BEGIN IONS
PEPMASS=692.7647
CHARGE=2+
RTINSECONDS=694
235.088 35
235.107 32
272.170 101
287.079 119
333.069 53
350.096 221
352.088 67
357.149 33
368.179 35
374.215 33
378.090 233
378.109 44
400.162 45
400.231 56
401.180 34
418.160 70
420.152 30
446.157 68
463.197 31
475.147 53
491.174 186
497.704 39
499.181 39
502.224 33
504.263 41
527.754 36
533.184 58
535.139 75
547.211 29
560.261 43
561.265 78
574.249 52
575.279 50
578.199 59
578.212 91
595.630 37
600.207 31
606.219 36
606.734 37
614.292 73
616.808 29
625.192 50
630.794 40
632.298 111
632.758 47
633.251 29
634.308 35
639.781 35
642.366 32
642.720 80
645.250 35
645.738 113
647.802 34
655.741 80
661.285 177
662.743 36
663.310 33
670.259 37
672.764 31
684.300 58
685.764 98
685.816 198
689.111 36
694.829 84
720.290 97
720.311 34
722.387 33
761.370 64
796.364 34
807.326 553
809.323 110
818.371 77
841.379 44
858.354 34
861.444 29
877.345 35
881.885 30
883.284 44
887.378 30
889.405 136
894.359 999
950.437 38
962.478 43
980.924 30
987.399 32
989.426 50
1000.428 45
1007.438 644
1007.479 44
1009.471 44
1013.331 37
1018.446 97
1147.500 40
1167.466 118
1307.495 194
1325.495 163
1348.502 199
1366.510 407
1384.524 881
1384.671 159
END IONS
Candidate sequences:
  (+57.02)-C(+57.02)C(+57.02)ISSC(+57.02)C(+57.02)QPR [90%]
PTMs: carbamidomethylation on the N-terminus, carbamidomethylation on C1, carbamidomethylation on C2, carbamidomethylation on C6 and carbamidomethylation on C7
Explained intensity: 44%
Taxon: Mus musculus
Observed mass: 1383.515 Da
Stretches of unproven order: P9-R10
Fragment matches: 272.170 (y2), 350.096 (a2), 378.090 (b2), 400.231 (y3), 491.174 (b3), 560.261 (y4), 578.212 (b4), 720.290 (y5), 807.326 (y6), 894.359 (y7), 989.426 (y8-18), 1007.438 (y8), 1167.466 (y9), 1384.524 (precursor)

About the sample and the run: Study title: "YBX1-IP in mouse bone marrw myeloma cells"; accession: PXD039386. The sample was taken from Mus musculus. Proteins interacting with YBX1 were immunoprecipitated from total lysate of mouse bone marrow myeloma cells using a YBX1 antibody and identified by mass spectrometry. Sample conditions: material: bone marrow myeloma cells; treatment: immunoprecipitation with anti-YBX1 antibody; extract: YBX1 immunoprecipitate, in-gel trypsin digest. Protease used: trypsin. Data were collected with CID fragmentation on Q Exactive HF.